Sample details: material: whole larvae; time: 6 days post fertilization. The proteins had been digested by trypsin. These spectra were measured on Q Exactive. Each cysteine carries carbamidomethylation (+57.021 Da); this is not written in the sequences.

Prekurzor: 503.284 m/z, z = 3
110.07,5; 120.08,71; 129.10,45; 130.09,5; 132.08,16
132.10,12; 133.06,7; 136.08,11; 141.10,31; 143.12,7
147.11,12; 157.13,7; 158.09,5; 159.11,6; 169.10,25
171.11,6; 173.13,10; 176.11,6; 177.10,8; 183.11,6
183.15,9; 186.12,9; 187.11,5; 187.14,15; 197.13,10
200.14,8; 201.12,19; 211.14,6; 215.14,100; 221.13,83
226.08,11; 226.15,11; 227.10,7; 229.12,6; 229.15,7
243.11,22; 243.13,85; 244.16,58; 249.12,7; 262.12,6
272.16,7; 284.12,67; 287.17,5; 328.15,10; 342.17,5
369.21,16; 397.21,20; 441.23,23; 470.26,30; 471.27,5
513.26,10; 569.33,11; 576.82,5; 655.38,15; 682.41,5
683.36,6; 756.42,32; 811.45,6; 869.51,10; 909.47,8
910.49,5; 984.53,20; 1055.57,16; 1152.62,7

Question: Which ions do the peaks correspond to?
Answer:
| m/z | ion |
|---|---|
| 147.11 | y1+ +K |
| 244.16 | y2+ +P |
| 187.11 | y3++ +E |
| 470.26 | y4+ +P |
| 655.38 | y6+ +GK |
| 756.42 | y7+ +T |
| 869.51 | y8+ +I |
| 984.53 | y9+ +D |
| 1055.57 | y10+ +A |
| 1152.62 | y11+ +P |
| 576.82 | y11++ |
| 243.13 | b2+ +IE |
| 910.49 | b9+ |
| 129.10 | y1-H2O+ |
| 130.09 | y1-NH3+ |
| 226.15 | y2-H2O+ |
| 215.14 | a2+ |
| 272.16 | int(ITG) |
| 284.12 | int(PAD) |
| 287.17 | int(TGK) |
| 397.21 | int(LPAD) |

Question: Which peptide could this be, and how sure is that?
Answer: IELPADITGKPEPK (confidence 0.99)

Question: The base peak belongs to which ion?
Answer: The identity of the m/z 215.14 peak is a2+: the first 2 residues (IE), charge 1+, minus CO.